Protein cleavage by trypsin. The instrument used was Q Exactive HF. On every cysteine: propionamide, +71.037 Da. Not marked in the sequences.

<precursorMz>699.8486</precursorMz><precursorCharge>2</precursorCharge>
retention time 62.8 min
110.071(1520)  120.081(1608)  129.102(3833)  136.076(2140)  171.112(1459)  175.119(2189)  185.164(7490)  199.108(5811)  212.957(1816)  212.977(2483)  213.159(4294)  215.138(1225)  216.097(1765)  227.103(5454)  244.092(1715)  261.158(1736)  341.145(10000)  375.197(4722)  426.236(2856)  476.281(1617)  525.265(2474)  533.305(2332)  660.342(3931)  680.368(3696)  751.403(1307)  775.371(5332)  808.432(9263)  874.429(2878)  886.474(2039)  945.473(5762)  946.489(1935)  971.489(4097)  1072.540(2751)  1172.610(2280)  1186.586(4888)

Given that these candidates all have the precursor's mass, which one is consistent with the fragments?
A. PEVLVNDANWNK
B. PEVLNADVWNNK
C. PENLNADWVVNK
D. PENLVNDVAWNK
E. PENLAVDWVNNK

Chosen: E (PENLAVDWVNNK). In terms of matched b and y ions, the counts are 3 for A, 6 for B, 5 for C, 5 for D and 10 for E.

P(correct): 90%
Peak annotations:
* 129.102 = y1-H2O
* 171.112 = int. AV
* 199.108 = a2
* 216.097 = int. EN-CO
* 227.103 = b2
* 244.092 = int. EN
* 261.158 = y2
* 341.145 = b3
* 375.197 = y3
* 525.265 = b5
* 660.342 = y5
* 775.371 = y6
* 874.429 = y7
* 945.473 = y8
* 1172.610 = y10